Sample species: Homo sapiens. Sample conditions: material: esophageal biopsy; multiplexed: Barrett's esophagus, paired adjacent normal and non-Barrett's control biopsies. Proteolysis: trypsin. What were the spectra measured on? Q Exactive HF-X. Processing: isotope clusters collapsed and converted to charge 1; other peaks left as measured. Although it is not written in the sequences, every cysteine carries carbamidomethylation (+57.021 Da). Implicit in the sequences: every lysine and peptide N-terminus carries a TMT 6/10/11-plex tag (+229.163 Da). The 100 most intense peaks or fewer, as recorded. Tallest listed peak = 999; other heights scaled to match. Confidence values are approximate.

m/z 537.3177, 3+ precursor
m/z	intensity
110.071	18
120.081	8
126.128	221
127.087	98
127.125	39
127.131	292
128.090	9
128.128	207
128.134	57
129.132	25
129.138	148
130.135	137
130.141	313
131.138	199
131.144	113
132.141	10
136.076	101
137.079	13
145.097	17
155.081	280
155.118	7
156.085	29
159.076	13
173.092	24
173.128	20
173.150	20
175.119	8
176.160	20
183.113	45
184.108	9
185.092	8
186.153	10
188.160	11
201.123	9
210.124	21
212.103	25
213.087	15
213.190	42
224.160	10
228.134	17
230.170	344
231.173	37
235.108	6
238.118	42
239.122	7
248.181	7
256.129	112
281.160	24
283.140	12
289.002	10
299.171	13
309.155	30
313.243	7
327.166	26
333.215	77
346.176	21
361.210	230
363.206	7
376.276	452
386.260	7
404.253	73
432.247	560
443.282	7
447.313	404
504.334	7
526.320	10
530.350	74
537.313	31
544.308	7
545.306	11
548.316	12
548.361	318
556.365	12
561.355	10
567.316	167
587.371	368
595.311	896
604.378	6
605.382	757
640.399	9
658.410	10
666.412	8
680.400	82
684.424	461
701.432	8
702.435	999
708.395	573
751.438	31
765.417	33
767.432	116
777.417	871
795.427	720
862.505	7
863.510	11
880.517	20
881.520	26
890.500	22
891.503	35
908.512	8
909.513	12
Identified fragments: y1 +K 376.276, y2 +A 447.313, y2++ 224.160, y3 +T 548.361, y4 +G 605.382, y5 +P 702.435, b1 +M 361.210, b2 +A 432.247, b3 +Y 595.311, b4 +L 708.395, b5 +S 795.427, b6 +I 908.512, y3-H2O 530.350, y4-H2O 587.371, y5-H2O 684.424, b5-H2O 777.417, b6-H2O 890.500, a1 333.215, a2 404.253, a3 567.316, a4 680.400, a5 767.432, a6 880.517, int PG-CO 127.087, int TA-CO 145.097, int PG 155.081, int GT 159.076, int TA 173.092, int LS-CO 173.128, int LS-H2O 183.113, int LS 201.123, int AY 235.108, int PGT-H2O 238.118, int PGT 256.129, int PGTA 327.166, imm(Y) 136.076, intact tag 230.170, reporter 126.128, reporter 127.125, reporter 127.131, reporter 128.128, reporter 128.134, reporter 129.132, reporter 129.138, reporter 130.135, reporter 130.141, reporter 131.138, reporter 131.144, int PG-CO isotope 128.090, reporter isotope 132.141, imm(Y) isotope 137.079, int PG isotope 156.085, intact tag isotope 231.173, int PGT-H2O isotope 239.122
Candidates, best first:
- MAYLSIPGTAK - 99%
PTMs: only the fixed ones
Error: -0.1 ppm
Bond coverage: 10 of 10
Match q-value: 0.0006
Protein: Calcium-activated chloride channel regulator 4 (CLCA4, Q14CN2)
Location: 551-561
Species: Homo sapiens
Residues the ladder does not order: none